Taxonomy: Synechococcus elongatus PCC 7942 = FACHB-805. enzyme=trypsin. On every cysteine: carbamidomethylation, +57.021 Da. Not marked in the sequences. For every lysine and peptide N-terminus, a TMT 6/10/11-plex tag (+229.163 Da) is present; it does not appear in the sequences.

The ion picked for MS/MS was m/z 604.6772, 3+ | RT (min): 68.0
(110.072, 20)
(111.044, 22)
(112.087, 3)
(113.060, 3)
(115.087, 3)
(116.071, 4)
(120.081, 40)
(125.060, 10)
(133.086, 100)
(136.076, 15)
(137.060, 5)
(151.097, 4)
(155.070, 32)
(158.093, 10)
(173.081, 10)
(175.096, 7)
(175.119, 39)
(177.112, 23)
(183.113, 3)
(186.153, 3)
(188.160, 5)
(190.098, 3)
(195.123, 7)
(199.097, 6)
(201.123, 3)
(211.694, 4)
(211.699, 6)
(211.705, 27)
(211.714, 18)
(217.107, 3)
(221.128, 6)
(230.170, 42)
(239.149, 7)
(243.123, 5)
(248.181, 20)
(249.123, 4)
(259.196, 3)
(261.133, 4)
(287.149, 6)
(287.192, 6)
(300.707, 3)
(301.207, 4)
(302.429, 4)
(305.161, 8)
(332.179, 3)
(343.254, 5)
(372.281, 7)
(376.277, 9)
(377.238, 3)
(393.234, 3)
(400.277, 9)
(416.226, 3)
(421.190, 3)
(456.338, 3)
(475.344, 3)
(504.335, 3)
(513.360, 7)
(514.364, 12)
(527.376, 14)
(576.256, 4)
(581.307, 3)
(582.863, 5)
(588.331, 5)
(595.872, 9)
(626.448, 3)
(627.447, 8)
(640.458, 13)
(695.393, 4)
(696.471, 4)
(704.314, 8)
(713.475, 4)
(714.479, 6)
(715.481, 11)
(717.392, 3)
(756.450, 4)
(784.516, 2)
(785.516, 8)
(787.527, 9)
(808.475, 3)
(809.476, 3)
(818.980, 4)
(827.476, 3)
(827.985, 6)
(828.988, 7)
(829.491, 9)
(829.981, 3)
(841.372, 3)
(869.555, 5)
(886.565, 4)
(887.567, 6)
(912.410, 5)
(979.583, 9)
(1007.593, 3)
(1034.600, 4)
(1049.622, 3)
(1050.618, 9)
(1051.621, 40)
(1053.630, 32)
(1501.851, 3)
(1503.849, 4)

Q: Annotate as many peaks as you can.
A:
* 110.072 = Imm-H
* 112.087 = Imm-R-NH3
* 120.081 = Imm-F
* 158.093 = y1-NH3
* 175.119 = y1
* 230.170 = tag ion
* 343.254 = b1
* 416.226 = y4
* 421.190 = y7^2+
* 456.338 = b2
* 527.376 = b3
* 576.256 = y5
* 640.458 = b4
* 704.314 = y6
* 787.527 = b5
* 841.372 = y7
* 912.410 = y8

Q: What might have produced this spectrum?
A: LIALFIAHQCSGPR - 99%
Further peaks fit a co-eluting peptide: GLLLSATFR, charge 2, m/z 603.87; its peaks: b2 400.277, b3 513.360, y5 581.307, b4 626.448, b5 713.475, b6 784.516